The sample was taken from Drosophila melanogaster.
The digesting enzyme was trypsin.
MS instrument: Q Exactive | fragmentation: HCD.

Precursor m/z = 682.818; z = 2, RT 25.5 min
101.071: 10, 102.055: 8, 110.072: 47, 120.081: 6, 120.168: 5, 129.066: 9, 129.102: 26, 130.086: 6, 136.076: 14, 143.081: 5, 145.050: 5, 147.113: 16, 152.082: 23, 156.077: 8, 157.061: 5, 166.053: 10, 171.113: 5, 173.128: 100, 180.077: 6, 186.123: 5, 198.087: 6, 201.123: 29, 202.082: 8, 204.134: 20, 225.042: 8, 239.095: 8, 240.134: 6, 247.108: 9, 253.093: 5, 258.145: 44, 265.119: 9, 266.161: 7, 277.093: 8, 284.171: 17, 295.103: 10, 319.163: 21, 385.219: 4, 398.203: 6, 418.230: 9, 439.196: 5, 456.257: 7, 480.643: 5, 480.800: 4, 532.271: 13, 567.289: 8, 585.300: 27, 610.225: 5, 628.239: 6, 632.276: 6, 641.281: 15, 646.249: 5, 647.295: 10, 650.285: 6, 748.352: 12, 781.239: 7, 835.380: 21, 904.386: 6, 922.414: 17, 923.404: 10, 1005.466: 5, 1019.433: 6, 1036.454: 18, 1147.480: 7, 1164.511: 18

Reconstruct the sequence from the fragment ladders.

The precursor sits at m/z 682.818 with charge 2+, so the neutral mass is 1363.621 Da.

y ions: C-terminus first, starting mass water plus a proton (19.018):
y1 147.113: +128.095 = K
y2 204.134: +57.021 = G
y3 319.163: +115.029 = D
y4 418.230: +99.067 = V
y5 532.271: +114.041 = N
y6 647.295: +115.024 = D
y7 748.352: +101.057 = T
y8 835.380: +87.028 = S
y9 922.414: +87.034 = S
y10 1036.454: +114.040 = N
y? 1164.511: +128.057 = maybe Q, or A + G; order not shown
Step from the final y ion to the whole peptide (MH+): 200.12 = maybe L/I + S, or T + V; order not shown

b ladder as read from the N-terminus, with a proton (1.007) as the base:
b2 201.123: +200.116 = maybe L/I + S, or T + V; order not shown
b3 258.145: +57.022 = G

Joining the ladders at b 258.145 and y 1036.454: 71.04 = A

From these steps alone: [200.116]GANSSTDNVDGK.

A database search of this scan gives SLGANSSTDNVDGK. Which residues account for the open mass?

200.116 = SL (calculated 200.116)
Whole peptide: calculated 1363.622 Da, measured 1363.621.

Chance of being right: 99%
Marked peaks: 101.071 [internal GA-CO] | 129.066 [internal GA] | 129.102 [y1-H2O] | 130.086 [y1-NH3] | 147.113 [y1] | 171.113 [internal LG] | 173.128 [a2] | 186.123 [y2-H2O] | 201.123 [b2] | 202.082 [internal NS] | 204.134 [y2] | 240.134 [b3-H2O] | 258.145 [b3] | 319.163 [y3] | 418.230 [y4] | 532.271 [y5] | 647.295 [y6] | 748.352 [y7] | 835.380 [y8] | 922.414 [y9] | 1019.433 [y10-NH3] | 1036.454 [y10] | 1147.480 [y12-NH3] | 1164.511 [y12]